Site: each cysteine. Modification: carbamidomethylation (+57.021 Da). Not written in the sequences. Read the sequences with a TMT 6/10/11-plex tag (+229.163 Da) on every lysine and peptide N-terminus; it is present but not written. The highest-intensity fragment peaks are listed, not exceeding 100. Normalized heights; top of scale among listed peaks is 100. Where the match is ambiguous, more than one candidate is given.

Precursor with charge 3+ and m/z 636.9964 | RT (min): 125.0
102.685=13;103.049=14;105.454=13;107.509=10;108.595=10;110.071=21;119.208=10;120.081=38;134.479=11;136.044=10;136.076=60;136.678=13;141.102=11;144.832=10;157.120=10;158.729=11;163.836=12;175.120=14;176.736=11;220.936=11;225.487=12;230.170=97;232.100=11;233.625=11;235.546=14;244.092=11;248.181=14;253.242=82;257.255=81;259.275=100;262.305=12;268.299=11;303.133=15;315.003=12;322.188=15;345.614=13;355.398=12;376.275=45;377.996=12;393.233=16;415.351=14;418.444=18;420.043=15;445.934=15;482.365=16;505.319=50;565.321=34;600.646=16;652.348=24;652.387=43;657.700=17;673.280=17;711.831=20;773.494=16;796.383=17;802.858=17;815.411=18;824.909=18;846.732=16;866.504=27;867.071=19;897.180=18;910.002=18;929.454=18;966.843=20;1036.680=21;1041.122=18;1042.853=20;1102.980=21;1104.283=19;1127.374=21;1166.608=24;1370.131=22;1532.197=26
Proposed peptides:
1. YTASYNDNVFEK (99%)
Modifications: only the fixed ones
Elemental formula: C81[13C]8H131N17[15N]2O27
Calculated mass: 1907.9671 Da
Precursor error: +0.1 ppm
Explained intensity: 27%
Bond coverage: 8 of 11
Precursor neutral mass: 1907.967 Da
Order not shown by the fragments: T2-A3, D7-V9
Peak assignments:
y1	376.275
y2	505.319
y3	652.387
b1	393.233
b3	565.321
b4	652.348
b5	815.411
b6	929.454
immonium F	120.081
immonium Y	136.076
cleaved tag	230.170

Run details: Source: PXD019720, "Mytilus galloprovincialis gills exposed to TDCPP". Sample from Mytilus galloprovincialis. Enzyme used for proteolysis: trypsin. The instrument in this experiment was LTQ Orbitrap Elite.